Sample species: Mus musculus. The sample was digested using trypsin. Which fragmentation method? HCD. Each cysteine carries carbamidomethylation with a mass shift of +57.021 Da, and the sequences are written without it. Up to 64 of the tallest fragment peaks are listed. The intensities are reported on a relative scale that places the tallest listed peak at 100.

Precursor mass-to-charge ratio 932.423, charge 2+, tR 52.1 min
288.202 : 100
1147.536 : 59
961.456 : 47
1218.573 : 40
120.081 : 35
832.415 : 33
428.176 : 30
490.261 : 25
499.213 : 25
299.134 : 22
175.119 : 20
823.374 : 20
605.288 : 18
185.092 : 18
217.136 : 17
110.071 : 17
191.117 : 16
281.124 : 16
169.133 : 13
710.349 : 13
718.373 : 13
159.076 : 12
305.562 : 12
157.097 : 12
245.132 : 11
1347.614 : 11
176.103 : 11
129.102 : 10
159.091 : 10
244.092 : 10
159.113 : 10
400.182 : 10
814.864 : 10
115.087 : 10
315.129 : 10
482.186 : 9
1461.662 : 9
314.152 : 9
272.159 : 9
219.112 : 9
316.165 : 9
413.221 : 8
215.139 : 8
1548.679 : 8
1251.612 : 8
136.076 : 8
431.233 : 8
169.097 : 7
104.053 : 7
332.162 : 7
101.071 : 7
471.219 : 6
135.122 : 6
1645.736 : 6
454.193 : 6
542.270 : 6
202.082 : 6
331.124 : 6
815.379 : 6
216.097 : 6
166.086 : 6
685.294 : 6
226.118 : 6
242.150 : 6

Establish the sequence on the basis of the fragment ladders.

The precursor's neutral mass is 1862.831 Da, given m/z 932.423 and charge 2+.

y series from the C-terminal end, starting value H2O + H+ (19.018):
y1 175.119: +156.101 = R
y2 288.202: +113.083 = L/I
y4 490.261: +202.059 = maybe A + M, or D + S; order not shown
y5 605.288: +115.027 = D
y6 718.373: +113.085 = L/I
y7 832.415: +114.042 = N
y8 961.456: +129.041 = E
y9 1147.536: +186.080 = W
y10 1218.573: +71.037 = A
y11 1347.614: +129.041 = E
y12 1461.662: +114.048 = N
y13 1548.679: +87.017 = S
y14 1645.736: +97.057 = P
From the final y ion to the whole peptide (MH+): 218.10 = maybe A + F; order not shown

b series, reading in from the N-terminus, initial value a proton (1.007):
b2 219.112: +218.105 = maybe A + F; order not shown
b3 316.165: +97.053 = P

The steps fix [gap 218.105]PSNEAWENLD[gap 202.059]LR, where a mass stands for residues that they leave open. Each L may be isoleucine.

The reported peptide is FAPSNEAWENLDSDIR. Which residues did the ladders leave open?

218.105 Da is FA, whose residues add up to 218.106.
202.059 Da is SD, whose residues add up to 202.059.
Its calculated mass is 1862.844 Da, and the precursor gives 1862.831.

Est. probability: 0.90
What each peak is:
mz,ion
120.08,F immonium
157.10,PS-CO internal
159.09,W immonium
169.10,AP internal
175.12,y1
185.09,PS internal
191.12,a2
202.08,SN internal
216.10,NE-CO internal
219.11,b2
244.09,NE internal
281.12,PSN-H2O internal
288.20,y2
299.13,PSN internal
315.13,NEA internal
316.17,b3
331.12,SNE internal
428.18,PSNE internal
490.26,y4
499.21,PSNEA internal
605.29,y5
685.29,PSNEAW internal
718.37,y6
814.86,y14-NH3^2+
823.37,y14^2+
832.42,y7
961.46,y8
1147.54,y9
1218.57,y10
1347.61,y11
1461.66,y12
1548.68,y13
1645.74,y14